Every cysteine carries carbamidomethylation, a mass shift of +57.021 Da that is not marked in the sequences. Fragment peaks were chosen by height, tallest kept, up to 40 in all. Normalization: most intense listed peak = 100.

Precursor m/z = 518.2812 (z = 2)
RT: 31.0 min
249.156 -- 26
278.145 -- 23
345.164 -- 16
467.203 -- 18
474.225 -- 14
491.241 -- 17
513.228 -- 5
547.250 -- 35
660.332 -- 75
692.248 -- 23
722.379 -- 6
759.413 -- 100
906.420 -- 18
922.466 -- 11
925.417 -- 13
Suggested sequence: IYVIGGNGSR, probability 90%
Modified residues: none
Chemical formula: C45H74N14O14
Calculated monoisotopic mass: 1034.5509 Da
Observed mass: 1034.548 Da
Residues whose order the peaks leave open: G5-R10
Peaks accounted for: 759.413 [y8], 660.332 [y7], 547.250 [y6], 249.156 [a2], 922.466 [y9]

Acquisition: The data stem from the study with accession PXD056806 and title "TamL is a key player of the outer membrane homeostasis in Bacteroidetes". Origin (species): Flavobacterium johnsoniae. Sample conditions: medium: CYE medium. Proteins were proteolysed with trypsin. Instrument: timsTOF Pro.